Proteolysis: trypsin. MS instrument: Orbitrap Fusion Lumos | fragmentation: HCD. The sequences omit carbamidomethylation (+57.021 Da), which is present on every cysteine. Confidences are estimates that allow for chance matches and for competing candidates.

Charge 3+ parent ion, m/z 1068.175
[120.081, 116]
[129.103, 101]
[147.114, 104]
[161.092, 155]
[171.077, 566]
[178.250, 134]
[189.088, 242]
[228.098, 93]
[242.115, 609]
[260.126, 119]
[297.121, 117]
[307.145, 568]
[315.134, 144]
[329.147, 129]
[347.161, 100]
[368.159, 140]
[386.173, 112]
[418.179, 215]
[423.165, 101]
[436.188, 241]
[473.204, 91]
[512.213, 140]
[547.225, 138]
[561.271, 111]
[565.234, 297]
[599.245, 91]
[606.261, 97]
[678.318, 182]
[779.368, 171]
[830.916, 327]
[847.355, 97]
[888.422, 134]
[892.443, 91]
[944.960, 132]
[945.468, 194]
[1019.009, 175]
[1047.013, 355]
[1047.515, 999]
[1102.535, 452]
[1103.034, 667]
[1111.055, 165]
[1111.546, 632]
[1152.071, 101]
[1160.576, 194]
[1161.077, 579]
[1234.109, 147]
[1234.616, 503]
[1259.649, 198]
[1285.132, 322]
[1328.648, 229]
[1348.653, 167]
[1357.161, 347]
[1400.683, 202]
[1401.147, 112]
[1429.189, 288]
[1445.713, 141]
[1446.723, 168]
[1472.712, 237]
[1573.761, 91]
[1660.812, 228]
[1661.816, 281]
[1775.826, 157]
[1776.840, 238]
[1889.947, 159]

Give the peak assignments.
mz,ion
147.11,y_1 +K
307.15,y_2 +C
436.19,y_3 +E
565.23,y_4 +E
678.32,y_5 +L
779.37,y_6 +T
892.44,y_7 +L
1259.65,y_10 +RPN
1445.71,y_11 +W
1573.76,y_12 +Q
1660.81,y_13 +S
830.92,y_13^2+
1775.83,y_14 +D
888.42,y_14^2+
944.96,y_15^2+ +L
1047.01,y_17^2+ +GF
1111.06,y_18^2+ +Q
1160.58,y_19^2+ +V
1234.11,y_20^2+ +F
189.09,b_2 +ST
260.13,b_3 +A
347.16,b_4 +S
129.10,y_1-H2O
418.18,y_3-H2O
547.23,y_4-H2O
1102.54,y_18-NH3^2+
1152.07,y_19-NH3^2+
171.08,b_2-H2O
242.12,b_3-H2O
329.15,b_4-H2O
386.17,b_5-H2O
473.20,b_6-H2O
161.09,a_2
120.08,imm. F
945.47,y_15^2+ iso1
1103.03,y_18-NH3^2+ iso1
1446.72,y_11 iso1
1661.82,y_13 iso1
1776.84,y_14 iso1

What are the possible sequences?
{"STASGSGSTFVQGFLDSQWRPNLTLEECK": "secure"}

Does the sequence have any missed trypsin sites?
There are none.

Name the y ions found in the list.
y1, y2, y3, y4, y5, y6, y7, y10, y11, y12, y13, y14, y15, y17, y18, y19 and y20.

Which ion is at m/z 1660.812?
The annotation at m/z 1660.812 is y_13, which stands for the last 13 residues (SQWRPNLTLEECK), charge 1+.

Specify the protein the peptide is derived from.
Proteasome subunit beta (pbs-1, Q966I8), residues 151 to 179.